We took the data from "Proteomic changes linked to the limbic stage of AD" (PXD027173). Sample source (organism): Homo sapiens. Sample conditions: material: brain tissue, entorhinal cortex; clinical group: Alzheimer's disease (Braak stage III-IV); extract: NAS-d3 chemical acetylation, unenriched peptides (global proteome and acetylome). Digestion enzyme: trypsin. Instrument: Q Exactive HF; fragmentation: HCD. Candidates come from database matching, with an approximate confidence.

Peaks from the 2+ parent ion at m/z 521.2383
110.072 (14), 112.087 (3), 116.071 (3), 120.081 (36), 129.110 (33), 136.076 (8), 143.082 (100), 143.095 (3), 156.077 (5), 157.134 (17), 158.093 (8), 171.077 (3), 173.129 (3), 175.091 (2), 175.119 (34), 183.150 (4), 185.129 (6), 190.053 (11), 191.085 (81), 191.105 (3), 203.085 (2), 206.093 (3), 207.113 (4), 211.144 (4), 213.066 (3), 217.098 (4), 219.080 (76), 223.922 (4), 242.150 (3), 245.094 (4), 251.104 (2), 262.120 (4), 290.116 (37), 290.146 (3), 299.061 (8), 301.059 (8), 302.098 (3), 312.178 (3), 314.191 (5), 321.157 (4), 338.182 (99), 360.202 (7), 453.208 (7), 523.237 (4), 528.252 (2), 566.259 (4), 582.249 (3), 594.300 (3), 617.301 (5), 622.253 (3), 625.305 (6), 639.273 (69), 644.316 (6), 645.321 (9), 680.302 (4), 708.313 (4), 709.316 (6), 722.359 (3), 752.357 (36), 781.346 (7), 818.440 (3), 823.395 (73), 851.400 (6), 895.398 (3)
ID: SMALGEDYR [secure, 99%]
Modified residues: none; Molecular formula: C43H68N12O16S; Theoretical neutral mass: 1040.4597 Da; Error: +2.3 ppm; Bonds covered: 7 of 8; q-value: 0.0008; From protein: Synapsin-3 (SYN3, O14994); Species: Homo sapiens; Observed mass: 1040.462 Da; Stretches of unproven order: S1-M2
Ion assignments:
110.072 14 ?
112.087 3 immonium R-NH3
116.071 3 ?
120.081 36 ?
129.110 33 ?
136.076 8 immonium Y
143.082 100 ?
143.095 3 ?
156.077 5 ?
157.134 17 internal AL-CO
158.093 8 y1-NH3
171.077 3 ?
173.129 3 ?
175.091 2 internal MA-CO
175.119 34 y1
183.150 4 ?
185.129 6 internal AL
190.053 11 ?
191.085 81 a2
191.105 3 ?
203.085 2 internal MA
206.093 3 ?
207.113 4 ?
211.144 4 ?
213.066 3 ?
217.098 4 ?
219.080 76 b2
223.922 4 ?
242.150 3 internal ALG
245.094 4 ?
251.104 2 ?
262.120 4 a3
290.116 37 b3
290.146 3 ?
299.061 8 ?
301.059 8 ?
302.098 3 internal GED
312.178 3 ?
314.191 5 ?
321.157 4 y2-NH3
338.182 99 y2
360.202 7 ?
453.208 7 y3
523.237 4 ?
528.252 2 ?
566.259 4 ?
582.249 3 y4
594.300 3 ?
617.301 5 ?
622.253 3 y5-NH3
625.305 6 ?
639.273 69 y5
644.316 6 ?
645.321 9 ?
680.302 4 ?
708.313 4 ?
709.316 6 ?
722.359 3 ?
752.357 36 y6
781.346 7 ?
818.440 3 ?
823.395 73 y7
851.400 6 ?
895.398 3 ?